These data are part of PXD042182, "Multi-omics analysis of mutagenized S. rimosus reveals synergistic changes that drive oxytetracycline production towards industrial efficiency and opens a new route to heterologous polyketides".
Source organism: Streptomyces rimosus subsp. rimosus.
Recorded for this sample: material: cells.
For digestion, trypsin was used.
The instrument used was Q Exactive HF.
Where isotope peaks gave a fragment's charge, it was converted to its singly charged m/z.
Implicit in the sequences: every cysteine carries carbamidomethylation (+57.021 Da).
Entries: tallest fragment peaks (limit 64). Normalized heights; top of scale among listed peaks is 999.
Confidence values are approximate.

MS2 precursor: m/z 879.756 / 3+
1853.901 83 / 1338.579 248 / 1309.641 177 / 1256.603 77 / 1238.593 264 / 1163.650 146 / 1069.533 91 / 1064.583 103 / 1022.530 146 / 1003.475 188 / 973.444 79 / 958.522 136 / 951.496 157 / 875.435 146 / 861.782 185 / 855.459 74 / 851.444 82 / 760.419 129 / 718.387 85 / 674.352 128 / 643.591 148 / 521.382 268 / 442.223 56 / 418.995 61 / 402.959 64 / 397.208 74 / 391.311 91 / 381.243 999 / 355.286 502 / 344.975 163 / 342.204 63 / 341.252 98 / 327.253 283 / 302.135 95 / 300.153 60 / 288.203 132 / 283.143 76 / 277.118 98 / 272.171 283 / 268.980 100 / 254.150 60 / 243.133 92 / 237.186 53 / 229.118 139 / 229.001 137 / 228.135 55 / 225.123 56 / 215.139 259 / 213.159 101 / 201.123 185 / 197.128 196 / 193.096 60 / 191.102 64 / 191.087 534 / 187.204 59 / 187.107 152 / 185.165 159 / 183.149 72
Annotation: a2 215.139, b2-H2O 225.123, b2 243.133, y2 288.203, y6 760.419, y7 875.435, y8 1022.530, y10 1238.593, y11 1309.641
Peptide call: ELPALDDDFAQLASEFDTLEELR
Estimated confidence: high
Molecular formula: C116H177N27O43
Calculated mass: 2636.2494 Da
Explained intensity: 16%
Cleavages seen: 7 of 22
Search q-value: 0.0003
Source protein: Trigger factor (tig, A0ABY3ZBJ6)
Position in protein: 241-263
Species: Streptomyces rimosus
Stretches of unproven order: E1-L2, P3-L12, S14-E15, T18-E21, L22-R23